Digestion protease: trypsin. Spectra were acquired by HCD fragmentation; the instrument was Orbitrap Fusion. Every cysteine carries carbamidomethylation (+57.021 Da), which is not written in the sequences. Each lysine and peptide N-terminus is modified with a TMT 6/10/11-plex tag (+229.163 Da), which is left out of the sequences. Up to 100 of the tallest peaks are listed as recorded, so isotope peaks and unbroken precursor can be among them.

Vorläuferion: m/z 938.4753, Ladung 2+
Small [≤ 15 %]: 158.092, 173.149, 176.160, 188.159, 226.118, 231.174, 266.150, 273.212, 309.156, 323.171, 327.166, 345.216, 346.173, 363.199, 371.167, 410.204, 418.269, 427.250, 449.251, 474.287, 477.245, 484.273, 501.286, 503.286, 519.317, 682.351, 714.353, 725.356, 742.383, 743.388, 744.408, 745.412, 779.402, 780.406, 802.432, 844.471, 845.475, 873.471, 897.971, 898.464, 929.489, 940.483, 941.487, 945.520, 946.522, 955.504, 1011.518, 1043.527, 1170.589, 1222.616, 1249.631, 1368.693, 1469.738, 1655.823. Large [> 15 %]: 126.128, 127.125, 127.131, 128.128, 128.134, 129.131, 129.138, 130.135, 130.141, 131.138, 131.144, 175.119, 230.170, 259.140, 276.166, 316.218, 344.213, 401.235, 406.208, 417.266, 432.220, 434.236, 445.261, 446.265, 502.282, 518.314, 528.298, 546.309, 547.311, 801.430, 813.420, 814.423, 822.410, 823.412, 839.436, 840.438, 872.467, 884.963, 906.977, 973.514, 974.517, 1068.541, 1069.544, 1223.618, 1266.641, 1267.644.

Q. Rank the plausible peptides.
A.
1) NTTPTGATPPAGM[Oxidation]ASTR (0.99)

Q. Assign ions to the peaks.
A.
- 175.12: y1
- 276.17: y2
- 363.20: y3
- 434.24: y4
- 344.21: b1
- 445.26: b2
- 546.31: b3
- 744.41: b5
- 801.43: b6
- 872.47: b7
- 973.51: b8
- 158.09: y1-NH3
- 259.14: y2-NH3
- 346.17: y3-NH3
- 742.38: y8-CH4SO
- 839.44: y9-CH4SO
- 940.48: y10-CH4SO
- 1011.52: y11-CH4SO
- 1068.54: y12-CH4SO
- 1266.64: y14-CH4SO
- 427.25: b2-H2O
- 528.30: b3-H2O
- 955.50: b8-H2O
- 316.22: a1
- 417.27: a2
- 518.31: a3
- 844.47: a7
- 945.52: a8
- 226.12: PAG internal
- 266.15: PPA internal
- 323.17: PPAG internal
- 327.17: PTGA internal
- 230.17: intact tag
- 126.13: reporter
- 127.13: reporter
- 127.13: reporter
- 128.13: reporter
- 128.13: reporter
- 129.13: reporter
- 129.14: reporter
- 130.14: reporter
- 130.14: reporter
- 131.14: reporter
- 131.14: reporter
- 231.17: intact tag isotope
- 345.22: b1 isotope
- 418.27: a2 isotope
- 446.27: b2 isotope
- 519.32: a3 isotope
- 547.31: b3 isotope
- 743.39: y8-CH4SO isotope
- 745.41: b5 isotope
- 802.43: b6 isotope
- 840.44: y9-CH4SO isotope
- 845.48: a7 isotope
- 873.47: b7 isotope
- 941.49: y10-CH4SO isotope
- 946.52: a8 isotope
- 974.52: b8 isotope
- 1069.54: y12-CH4SO isotope

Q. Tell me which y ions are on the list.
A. y1, y2, y3 and y4.

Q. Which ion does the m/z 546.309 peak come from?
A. Identity of m/z 546.309: b3 - the first 3 residues (NTT), charge 1+.

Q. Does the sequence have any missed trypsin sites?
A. Zero.